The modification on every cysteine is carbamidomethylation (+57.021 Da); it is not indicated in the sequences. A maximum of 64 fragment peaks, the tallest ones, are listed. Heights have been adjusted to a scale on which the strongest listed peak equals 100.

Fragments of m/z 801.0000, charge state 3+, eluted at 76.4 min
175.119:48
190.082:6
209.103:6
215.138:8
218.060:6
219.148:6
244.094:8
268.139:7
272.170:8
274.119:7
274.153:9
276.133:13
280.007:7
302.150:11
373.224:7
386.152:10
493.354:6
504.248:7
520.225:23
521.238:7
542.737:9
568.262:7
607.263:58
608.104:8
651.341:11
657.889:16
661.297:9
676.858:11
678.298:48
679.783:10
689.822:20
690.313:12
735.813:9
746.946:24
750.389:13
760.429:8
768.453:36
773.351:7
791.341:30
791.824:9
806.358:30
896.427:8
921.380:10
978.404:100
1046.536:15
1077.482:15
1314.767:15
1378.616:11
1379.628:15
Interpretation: GSFQCGPCQPGFVGDQASGCQR picked at isotope +1
P(correct): 0.75
Close rivals: GSFQ[+0.9840]CGPCQPGFVGDQASGCQR, 0.10; GSFQCGPCQ[+0.9840]PGFVGDQASGCQR, 0.10
Precursor neutral mass: 2399.978 Da (M+1 peak)
Ions assigned for the first candidate: y1 (175.119), int. CG (218.060), int. DQ (244.094), b3-H2O (274.119), int. FQ (276.133), int. PGF (302.150), int. PCQ (386.152), y4 (520.225), y5 (607.263), y6 (678.298), y13 2+ (689.822), y7 (806.358), y8 (921.380), y9 (978.404), y10 (1077.482), y13 (1378.616), y13 M+1 (1379.628)

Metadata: Taxonomy: Homo sapiens. Recorded for this sample: material: saphenous vein tissue; clinical group: varicose vein; extract: 4 M guanidine hydrochloride extract. Digest: trypsin. Peptides were fragmented with HCD.